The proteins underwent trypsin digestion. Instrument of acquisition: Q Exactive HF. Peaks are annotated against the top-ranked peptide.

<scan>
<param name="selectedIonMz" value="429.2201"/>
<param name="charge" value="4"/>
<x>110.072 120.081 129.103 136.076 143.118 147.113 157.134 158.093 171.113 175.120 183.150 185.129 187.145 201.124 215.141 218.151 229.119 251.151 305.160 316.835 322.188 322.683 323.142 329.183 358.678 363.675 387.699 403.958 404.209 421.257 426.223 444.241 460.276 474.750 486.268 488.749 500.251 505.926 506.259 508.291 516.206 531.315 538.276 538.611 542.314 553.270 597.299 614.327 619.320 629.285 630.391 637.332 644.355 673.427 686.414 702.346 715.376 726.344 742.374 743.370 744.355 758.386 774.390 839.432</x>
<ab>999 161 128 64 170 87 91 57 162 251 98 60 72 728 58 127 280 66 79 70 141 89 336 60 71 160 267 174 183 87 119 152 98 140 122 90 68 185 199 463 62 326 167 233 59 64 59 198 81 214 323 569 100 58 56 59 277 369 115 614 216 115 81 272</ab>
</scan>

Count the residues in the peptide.
14 amino acid residues.

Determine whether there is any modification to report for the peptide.
No modifications to list.

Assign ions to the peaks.
y1 +R (175.120); y2 +F (322.188); y3 +V (421.257); y4 +S (508.291); y5 +E (637.332); y6 +H (774.390); y6^2+ (387.699); y7^2+ +L (444.241); y12^2+ (758.386); y12^3+ (505.926); y13^3+ +P (538.276); y13^4+ (403.958); y1-NH3 (158.093); y2-NH3 (305.160); y5-H2O (619.320); a2 (171.113); internal RDDL (500.251); internal ERDD (516.206); internal PLERDD (726.344); immonium H (110.072); immonium F (120.081); y13^4+ M+1 (404.209); y12^3+ M+1 (506.259); y13^3+ M+1 (538.611)

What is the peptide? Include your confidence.
TPLERDDLHESVFR (secure, 99%)